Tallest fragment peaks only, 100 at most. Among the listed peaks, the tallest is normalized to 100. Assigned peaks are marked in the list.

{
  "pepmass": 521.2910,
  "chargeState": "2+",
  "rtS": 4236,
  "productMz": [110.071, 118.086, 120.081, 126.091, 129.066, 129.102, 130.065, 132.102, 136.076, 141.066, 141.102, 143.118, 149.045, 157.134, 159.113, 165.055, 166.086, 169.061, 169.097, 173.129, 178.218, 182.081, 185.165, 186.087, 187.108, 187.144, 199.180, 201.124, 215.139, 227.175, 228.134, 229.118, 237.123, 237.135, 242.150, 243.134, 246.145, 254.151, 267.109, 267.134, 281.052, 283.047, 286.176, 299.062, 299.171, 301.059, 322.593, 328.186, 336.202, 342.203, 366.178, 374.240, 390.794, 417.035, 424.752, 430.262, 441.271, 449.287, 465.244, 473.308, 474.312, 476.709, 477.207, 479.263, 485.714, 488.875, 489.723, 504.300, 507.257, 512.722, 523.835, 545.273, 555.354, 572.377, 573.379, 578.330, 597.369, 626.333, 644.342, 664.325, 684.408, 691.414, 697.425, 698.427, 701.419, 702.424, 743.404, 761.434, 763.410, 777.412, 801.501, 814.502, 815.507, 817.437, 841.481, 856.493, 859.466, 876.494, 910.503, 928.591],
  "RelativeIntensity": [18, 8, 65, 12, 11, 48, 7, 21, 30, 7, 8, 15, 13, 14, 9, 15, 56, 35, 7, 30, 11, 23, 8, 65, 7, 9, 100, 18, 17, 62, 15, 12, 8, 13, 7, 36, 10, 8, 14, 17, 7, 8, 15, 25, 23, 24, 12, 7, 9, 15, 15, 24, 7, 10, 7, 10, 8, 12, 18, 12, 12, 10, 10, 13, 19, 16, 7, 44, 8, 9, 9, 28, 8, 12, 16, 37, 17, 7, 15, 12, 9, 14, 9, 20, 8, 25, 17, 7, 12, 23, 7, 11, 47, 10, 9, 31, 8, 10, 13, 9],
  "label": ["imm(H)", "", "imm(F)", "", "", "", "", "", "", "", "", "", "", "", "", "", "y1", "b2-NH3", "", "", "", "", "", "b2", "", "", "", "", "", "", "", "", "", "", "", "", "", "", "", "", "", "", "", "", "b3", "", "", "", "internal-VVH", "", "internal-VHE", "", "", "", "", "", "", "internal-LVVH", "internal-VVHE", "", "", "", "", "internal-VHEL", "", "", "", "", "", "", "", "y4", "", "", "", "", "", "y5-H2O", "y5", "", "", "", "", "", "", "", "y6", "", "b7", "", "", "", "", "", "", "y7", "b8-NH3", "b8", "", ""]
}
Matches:
- GQLVVHELF [almost certain]
Monoisotopic mass: 1040.5655 Da
Protein: Uridine diphosphate glucose pyrophosphatase NUDT22 (NUDT22, Q9BRQ3)
Location: 175-183
Species: Homo sapiens
Measured neutral mass: 1040.567 Da
Likely co-fragmented peptide: LLLEVVKQV (2+, m/z 520.84): y1 118.086, b2 227.175, y2 246.145, y3 374.240, y4 473.308, y5 572.377, y6 701.419, y7 814.502

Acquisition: This sample is of Homo sapiens origin. Recorded for this sample: extract: HLA-I bound peptides (immunoprecipitation). Peptides analyzed as is, no protease digest. Spectra were recorded on Orbitrap Fusion Lumos using HCD fragmentation.